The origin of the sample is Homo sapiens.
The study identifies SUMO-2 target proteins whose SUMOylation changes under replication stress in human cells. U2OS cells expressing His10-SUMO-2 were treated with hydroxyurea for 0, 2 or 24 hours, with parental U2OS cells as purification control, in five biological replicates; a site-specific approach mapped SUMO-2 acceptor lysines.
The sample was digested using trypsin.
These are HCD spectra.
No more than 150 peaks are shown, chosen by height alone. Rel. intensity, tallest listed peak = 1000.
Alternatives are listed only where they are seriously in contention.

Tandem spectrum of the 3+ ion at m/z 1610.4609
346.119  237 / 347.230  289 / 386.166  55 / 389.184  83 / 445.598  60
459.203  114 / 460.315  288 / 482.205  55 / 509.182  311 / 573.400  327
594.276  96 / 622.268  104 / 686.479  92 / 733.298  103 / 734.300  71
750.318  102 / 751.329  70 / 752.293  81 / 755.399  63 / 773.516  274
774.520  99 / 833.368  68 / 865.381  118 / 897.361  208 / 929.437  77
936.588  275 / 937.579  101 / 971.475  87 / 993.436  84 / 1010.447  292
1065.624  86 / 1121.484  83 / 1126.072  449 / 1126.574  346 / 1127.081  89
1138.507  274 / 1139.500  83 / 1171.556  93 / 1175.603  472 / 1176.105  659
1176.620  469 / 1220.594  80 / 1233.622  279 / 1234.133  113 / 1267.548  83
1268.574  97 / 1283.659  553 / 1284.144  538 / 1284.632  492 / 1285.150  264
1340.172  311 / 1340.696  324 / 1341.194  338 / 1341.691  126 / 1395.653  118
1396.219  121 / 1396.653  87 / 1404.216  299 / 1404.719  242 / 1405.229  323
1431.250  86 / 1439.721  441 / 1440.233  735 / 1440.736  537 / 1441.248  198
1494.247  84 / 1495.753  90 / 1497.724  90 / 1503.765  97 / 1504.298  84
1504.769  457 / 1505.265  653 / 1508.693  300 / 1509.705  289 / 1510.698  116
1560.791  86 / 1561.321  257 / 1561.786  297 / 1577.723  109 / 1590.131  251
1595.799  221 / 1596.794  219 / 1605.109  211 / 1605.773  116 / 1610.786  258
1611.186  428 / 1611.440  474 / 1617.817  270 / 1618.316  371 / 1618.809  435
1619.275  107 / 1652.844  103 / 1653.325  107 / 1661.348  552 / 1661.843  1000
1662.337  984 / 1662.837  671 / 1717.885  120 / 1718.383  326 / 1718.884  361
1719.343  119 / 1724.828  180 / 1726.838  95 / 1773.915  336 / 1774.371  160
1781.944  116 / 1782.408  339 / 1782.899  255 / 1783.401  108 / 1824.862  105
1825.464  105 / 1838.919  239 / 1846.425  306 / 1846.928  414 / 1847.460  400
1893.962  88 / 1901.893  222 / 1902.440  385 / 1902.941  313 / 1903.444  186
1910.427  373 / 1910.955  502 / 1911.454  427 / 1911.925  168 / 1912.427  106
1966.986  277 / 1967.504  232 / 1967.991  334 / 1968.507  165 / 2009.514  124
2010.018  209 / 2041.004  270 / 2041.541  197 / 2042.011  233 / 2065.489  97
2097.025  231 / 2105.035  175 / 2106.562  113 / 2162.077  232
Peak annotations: internal C[+57.0215]GQ = 346.119; y3 = 347.230; internal QEQ = 386.166; internal LQM[+15.9949] = 389.184; internal C[+57.0215]GQL = 459.203; y4 = 460.315; b4 = 509.182; y5 = 573.400; a5 = 594.276; b5 = 622.268; y6 = 686.479; b6-NH3 = 733.298; b6-NH3 iso1 = 734.300; b6 = 750.318; y7 = 773.516; y7 iso1 = 774.520; b7-CH4SO = 833.368; b7 = 897.361; y8 = 936.588; b8-NH3 = 993.436; b8 = 1010.447; y9 = 1065.624; b9-NH3 = 1121.484; y18++ = 1126.072; y18++ iso1 = 1126.574; y18++ iso2 = 1127.081; b9 = 1138.507; b9 iso1 = 1139.500; y19++ = 1175.603; y19++ iso1 = 1176.105; b10 = 1267.548; y21++ = 1283.659; y22++ = 1340.172; y23++ = 1404.216; y23++ iso1 = 1404.719; y23++ iso2 = 1405.229; y24-NH3++ = 1431.250; y24++ = 1439.721; y24++ iso1 = 1440.233; y24++ iso2 = 1440.736; y24++ iso3 = 1441.248; y25-NH3++ = 1495.753; b12 = 1508.693; b12 iso1 = 1509.705; b12 iso2 = 1510.698; y26++ = 1560.791; b13-H2O = 1577.723; y13 = 1595.799; y13 iso1 = 1596.794; y27++ = 1617.817; y27++ iso1 = 1618.316; y27++ iso2 = 1618.809; y28-NH3++ = 1652.844; y28++ = 1661.348; y28++ iso1 = 1661.843; y28++ iso2 = 1662.337; y28++ iso3 = 1662.837; y29++ = 1717.885; y29++ iso1 = 1718.383; y29++ iso2 = 1718.884; y14 = 1724.828; y31++ = 1846.425; y31++ iso1 = 1846.928; y32++ = 1910.427; y16 = 1966.986; y16 iso1 = 1967.991
Rank 1: YC[+57.0215]GQLQM[+15.9949]IQEQISNLEAQITDVRQEIEC[+57.0215]QNQEYSLLLSIK (confidence 99%)
PTMs: carbamidomethylation on C2, oxidation on M7 and carbamidomethylation on C28
Chemical formula: C205H334N56O72S3
Monoisotopic mass: 4828.3358 Da
Precursor error: +5.2 ppm
Backbone bonds with an ion: 27 of 39
Protein's organism: Homo sapiens